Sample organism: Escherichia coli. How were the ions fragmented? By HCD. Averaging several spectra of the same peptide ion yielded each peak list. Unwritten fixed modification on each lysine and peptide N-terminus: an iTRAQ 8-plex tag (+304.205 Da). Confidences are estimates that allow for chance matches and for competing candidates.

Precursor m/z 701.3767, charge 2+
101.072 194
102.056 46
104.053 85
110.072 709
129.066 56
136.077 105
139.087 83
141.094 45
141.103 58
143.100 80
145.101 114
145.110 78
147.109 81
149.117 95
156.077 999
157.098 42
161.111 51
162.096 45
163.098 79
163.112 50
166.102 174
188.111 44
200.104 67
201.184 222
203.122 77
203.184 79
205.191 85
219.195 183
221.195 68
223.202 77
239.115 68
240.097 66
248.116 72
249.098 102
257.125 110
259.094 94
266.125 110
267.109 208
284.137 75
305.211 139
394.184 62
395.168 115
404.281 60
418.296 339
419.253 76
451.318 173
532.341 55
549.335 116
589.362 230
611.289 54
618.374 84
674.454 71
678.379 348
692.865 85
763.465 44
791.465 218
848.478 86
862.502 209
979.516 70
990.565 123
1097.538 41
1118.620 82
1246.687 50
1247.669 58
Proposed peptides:
- LMEIAQQQH - 0.99
Mods: only the fixed ones; Matched intensity: 58%; Residues whose order the peaks leave open: none
Peak assignments: y1 = 156.077; y2 = 284.137; y5 = 611.289; b1 = 418.296; b2 = 549.335; b3 = 678.379; b4 = 791.465; b5 = 862.502; b6 = 990.565; b7 = 1118.620; b8 = 1246.687; y2-H2O = 266.125; y2-NH3 = 267.109; y3-H2O = 394.184; y3-NH3 = 395.168; a4 = 763.465; precursor-NH3++ = 692.865; internal-AQ = 200.104; internal-QQ = 257.125; Q immonium = 101.072; E immonium = 102.056; M immonium = 104.053; H immonium = 110.072; whole tag = 305.211; b8 M+1 = 1247.669